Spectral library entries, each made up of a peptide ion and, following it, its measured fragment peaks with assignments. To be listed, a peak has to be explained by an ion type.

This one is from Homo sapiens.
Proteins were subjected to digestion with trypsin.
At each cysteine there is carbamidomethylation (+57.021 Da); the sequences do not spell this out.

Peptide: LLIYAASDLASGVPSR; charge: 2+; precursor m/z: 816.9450
• [227.1696,110] b(2)
• [340.2554,171] b(3)
• [348.1897,167] IYA internal
• [359.2005,1000] y(3)
• [390.2343,65] LIY internal
• [419.2240,168] IYAA internal
• [458.2680,54] y(4)
• [461.2696,382] LIYA internal
• [475.3249,100] a(4)
• [503.3137,76] b(4)
• [515.2881,276] y(5)
• [574.3549,135] b(5)
• [602.3201,547] y(6)
• [617.3939,46] a(6)
• [645.3954,174] b(6)
• [647.3221,44] y(13)++
• [647.8286,60] y(13)++ isotope
• [673.3575,458] y(7)
• [703.8616,138] y(14)++
• [786.4343,147] y(8)
• [847.4475,128] b(8)
• [901.4722,170] y(9)
• [960.5277,68] b(9)
• [988.4980,709] y(10)
• [1013.5642,45] b(10)-H2O
• [1031.5637,94] b(10)
• [1059.5360,791] y(11)
• [1112.5702,44] y(12)-H2O
• [1118.5881,46] b(11)
• [1130.5723,408] y(12)
• [1274.6846,94] b(13)
• [1293.6349,479] y(13)
• [1406.7114,78] y(14)
P(correct): 99%